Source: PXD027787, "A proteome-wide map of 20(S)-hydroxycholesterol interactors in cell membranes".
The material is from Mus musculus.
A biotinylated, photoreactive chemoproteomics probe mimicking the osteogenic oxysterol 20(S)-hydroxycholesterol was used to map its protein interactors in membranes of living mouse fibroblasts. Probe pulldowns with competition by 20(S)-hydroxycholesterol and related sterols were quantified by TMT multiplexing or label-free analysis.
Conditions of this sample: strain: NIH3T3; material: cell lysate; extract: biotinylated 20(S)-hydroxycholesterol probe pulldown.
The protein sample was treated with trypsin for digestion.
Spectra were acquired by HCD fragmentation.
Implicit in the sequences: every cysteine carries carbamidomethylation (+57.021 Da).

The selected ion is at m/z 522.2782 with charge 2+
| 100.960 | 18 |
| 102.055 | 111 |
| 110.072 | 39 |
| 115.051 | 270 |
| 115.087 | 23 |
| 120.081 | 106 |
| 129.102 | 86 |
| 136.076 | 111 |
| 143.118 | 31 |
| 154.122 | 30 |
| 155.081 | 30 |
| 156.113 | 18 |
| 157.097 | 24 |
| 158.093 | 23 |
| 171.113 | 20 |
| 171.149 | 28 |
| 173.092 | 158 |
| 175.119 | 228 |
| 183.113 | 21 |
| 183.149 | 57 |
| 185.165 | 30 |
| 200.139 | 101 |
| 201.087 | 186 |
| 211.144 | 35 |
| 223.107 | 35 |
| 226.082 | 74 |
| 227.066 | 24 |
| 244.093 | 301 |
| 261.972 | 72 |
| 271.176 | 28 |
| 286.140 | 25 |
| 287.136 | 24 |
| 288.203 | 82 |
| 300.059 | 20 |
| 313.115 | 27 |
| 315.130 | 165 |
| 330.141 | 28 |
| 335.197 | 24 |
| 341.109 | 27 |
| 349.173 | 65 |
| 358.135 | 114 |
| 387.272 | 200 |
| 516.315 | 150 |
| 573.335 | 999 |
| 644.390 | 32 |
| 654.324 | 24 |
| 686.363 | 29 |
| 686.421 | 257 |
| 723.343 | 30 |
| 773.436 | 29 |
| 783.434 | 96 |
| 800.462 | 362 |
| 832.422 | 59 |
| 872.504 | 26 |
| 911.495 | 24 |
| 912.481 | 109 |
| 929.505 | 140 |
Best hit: [+43.0058]-AENLGEVLR
Reliability: moderate, 75%
Observed mass: 1042.542 Da
Annotated peaks: 102.055: E immonium, 115.051: b1, 143.118: int(LG-CO), 158.093: y1-NH3, 171.113: int(LG), 175.119: y1, 226.082: b2-H2O, 244.093: b2, 271.176: y2-NH3, 286.140: int(GEV), 288.203: y2, 330.141: a3, 335.197: y6-NH3++, 341.109: b3-NH3, 358.135: b3, 387.272: y3, 516.315: y4, 573.335: y5, 686.421: y6, 783.434: y7-NH3, 800.462: y7, 911.495: y8-H2O, 912.481: y8-NH3, 929.505: y8